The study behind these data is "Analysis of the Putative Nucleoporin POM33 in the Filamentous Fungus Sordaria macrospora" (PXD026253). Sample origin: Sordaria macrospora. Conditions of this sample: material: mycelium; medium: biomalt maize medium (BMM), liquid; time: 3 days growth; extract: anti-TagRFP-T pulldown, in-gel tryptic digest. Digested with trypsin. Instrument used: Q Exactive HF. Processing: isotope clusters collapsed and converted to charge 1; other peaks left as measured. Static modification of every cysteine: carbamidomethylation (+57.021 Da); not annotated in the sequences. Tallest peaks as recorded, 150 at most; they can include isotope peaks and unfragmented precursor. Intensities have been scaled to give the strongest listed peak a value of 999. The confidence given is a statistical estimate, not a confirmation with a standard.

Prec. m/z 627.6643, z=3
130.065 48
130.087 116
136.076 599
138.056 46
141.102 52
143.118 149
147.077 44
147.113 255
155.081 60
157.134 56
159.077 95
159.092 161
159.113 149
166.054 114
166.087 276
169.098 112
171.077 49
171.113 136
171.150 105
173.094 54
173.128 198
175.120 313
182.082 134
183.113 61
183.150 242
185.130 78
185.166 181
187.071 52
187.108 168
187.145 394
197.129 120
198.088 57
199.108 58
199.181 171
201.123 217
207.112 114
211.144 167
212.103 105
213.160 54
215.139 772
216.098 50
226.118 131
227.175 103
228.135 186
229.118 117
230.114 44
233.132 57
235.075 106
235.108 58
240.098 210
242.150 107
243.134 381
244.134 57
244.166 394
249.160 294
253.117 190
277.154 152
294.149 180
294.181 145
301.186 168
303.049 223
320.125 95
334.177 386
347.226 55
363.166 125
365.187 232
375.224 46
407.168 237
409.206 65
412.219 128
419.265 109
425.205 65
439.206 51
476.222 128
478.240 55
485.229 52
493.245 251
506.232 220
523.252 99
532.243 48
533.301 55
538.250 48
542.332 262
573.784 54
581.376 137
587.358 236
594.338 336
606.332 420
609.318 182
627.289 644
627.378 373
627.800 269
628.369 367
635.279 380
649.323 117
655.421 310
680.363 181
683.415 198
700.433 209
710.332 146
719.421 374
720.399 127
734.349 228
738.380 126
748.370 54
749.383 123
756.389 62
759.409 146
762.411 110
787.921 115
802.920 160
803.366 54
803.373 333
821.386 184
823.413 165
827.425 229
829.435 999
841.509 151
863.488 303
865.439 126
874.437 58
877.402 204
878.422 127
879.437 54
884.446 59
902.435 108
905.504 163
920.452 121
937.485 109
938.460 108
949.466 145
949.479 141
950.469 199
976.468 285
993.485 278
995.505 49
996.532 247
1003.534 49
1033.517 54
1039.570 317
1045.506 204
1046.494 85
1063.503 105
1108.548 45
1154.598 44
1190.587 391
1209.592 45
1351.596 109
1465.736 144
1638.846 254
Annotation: 147.113 -> y1, 294.149 -> y2, 365.187 -> y3, 493.245 -> y4, 606.332 -> y5, 719.421 -> y6, 905.504 -> y8, 1638.846 -> y15, 884.446 -> y16(2+), 243.134 -> b2, 748.370 -> b7, 877.402 -> b8, 439.206 -> b8(2+), 976.468 -> b9, 1063.503 -> b10, 130.087 -> y1-17, 301.186 -> y3-64, 476.222 -> y4-17, 542.332 -> y5-64, 841.509 -> y8-64, 762.411 -> y14-18(2+), 1045.506 -> b10-18, 523.252 -> b10-18(2+), 215.139 -> a2, 407.168 -> internal PGHD, 506.232 -> internal PGHDV, 635.279 -> internal PGHDVE
Match: IEPGHDVEVSVLLQAM[Oxidation]K - confident, 99%
Modifications: oxidation on M16 | Chemical formula: C82H137N21O27S | Monoisotopic mass: 1879.9713 Da | Error: -0.1 ppm | Backbone bonds with an ion: 12 of 16 | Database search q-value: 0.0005 | Protein match: MSP domain-containing protein (SMACR_05523, A0A8S9A087) | Protein positions: 55-71 | Protein's organism: Sordaria macrospora | Stretches of unproven order: P3-V7